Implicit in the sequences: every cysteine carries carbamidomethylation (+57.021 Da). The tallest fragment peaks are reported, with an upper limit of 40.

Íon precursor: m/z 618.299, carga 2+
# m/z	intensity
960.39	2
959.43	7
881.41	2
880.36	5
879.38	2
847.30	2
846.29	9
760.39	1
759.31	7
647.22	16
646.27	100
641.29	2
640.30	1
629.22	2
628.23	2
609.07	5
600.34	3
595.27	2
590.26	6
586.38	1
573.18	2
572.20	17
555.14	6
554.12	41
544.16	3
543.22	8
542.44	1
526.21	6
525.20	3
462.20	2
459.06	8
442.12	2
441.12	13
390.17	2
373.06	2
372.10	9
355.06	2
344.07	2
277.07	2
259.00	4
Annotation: 462.20 y5 | 646.27 y7 +PS | 759.31 y8 +I | 846.29 y9 +S | 959.43 y10 +L | 554.12 y11^2 +M(+15.99) | 277.07 b2 +EM(+15.99) | 390.17 b3 +L | 590.26 b5 +SI | 629.22 y7-17 | 259.00 b2-18 | 372.10 b3-18 | 459.06 b4-18 | 572.20 b5-18 | 373.06 b3-18+i | 573.18 b5-18+i | 647.22 y7+i | 760.39 y8+i | 847.30 y9+i | 960.39 y10+i
Match: EM(+15.99)LSIPSGSGNK (prob. 99%)
Bond coverage: 6 of 11
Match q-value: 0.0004
Measured neutral mass: 1234.583 Da

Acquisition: Conditions of this sample: run type: standard; material: synthetic tryptic peptide pool. Fragmentation by CID; spectra measured on Orbitrap Fusion ETD. Fragment masses are of low resolution, good to about 0.5 m/z. Source: synthetic peptides.